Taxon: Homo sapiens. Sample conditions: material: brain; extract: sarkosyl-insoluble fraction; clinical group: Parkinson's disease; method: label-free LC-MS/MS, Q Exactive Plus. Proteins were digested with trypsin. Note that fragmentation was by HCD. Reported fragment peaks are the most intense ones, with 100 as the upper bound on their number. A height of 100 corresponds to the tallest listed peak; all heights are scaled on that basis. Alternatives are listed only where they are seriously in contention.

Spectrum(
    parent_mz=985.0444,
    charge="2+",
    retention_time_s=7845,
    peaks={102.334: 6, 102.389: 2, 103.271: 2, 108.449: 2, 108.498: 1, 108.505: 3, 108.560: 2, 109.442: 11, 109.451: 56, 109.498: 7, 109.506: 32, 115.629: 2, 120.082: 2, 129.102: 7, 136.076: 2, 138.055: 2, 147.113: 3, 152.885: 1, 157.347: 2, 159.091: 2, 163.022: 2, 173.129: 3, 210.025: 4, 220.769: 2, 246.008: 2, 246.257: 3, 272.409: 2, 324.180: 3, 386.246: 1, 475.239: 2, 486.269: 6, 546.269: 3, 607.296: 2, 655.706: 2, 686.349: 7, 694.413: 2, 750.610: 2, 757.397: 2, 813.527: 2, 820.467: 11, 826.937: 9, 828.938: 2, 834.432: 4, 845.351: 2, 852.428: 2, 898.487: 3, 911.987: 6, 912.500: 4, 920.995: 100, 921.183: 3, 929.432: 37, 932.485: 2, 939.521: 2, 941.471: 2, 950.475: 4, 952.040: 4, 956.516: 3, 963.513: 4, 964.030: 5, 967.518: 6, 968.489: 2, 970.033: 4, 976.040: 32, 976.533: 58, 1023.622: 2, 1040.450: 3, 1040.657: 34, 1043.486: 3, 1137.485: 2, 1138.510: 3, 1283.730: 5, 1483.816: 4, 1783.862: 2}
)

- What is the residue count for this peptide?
  Length: 19 residues.

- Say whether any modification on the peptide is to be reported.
  No, none to report.

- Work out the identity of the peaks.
    976.53 p-NH3^2
  929.43 b9
  1040.66 y10
  976.04 p-H2O^2
  820.47 y16^2
  826.94 b16^2
  129.10 y1-H2O
  686.35 b6
  911.99 b18^2
  486.27 b4
  1283.73 y13
  1483.82 y15
  147.11 y1
  1043.49 b10
  173.13 a2
  757.40 b7
  813.53 y8
  1023.62 y10-NH3
  607.30 b12^2

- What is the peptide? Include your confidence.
  SLERAEAGDNLGALVRGLK [confident]

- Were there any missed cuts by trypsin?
  Cleavage did not occur after R4 and R16; the total is 2.

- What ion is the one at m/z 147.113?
  The identity of the m/z 147.113 peak is y1: the last residue (K), charge 1+.

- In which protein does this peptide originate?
  Elongation factor Tu, mitochondrial (TUFM, P49411), residues 315 to 333.

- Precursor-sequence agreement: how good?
  Theoretical m/z = 985.0449, thus error = -0.5 ppm.